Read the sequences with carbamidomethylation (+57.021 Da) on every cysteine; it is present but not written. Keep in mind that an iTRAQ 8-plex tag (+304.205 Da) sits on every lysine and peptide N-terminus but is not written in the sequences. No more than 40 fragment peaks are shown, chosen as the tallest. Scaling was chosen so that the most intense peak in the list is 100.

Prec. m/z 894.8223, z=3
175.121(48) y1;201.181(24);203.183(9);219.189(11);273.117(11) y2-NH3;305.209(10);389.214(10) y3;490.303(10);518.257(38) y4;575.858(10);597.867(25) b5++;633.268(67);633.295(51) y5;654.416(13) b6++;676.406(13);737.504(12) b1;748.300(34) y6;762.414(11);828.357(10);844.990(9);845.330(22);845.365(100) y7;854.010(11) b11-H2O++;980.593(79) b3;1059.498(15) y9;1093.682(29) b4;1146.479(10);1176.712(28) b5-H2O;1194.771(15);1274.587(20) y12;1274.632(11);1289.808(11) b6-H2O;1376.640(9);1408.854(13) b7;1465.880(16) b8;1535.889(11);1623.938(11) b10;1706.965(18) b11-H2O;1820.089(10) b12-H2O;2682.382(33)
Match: KQDITITGASTLPN[Deamidated]DEVDR (99%)
PTMs: deamidation on N14
Calculated mass: 2681.4333 Da
Error: +4.4 ppm
Bond coverage: 14 of 18

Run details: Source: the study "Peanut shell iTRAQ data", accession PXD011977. The sample comes from Arachis hypogaea. Sample details: run type: fraction series; material: shell; extract: high-pH reversed-phase peptide fraction; itraq channels: mixed treatment conditions. The enzyme used for digestion was trypsin. Instrument of acquisition: TripleTOF 5600.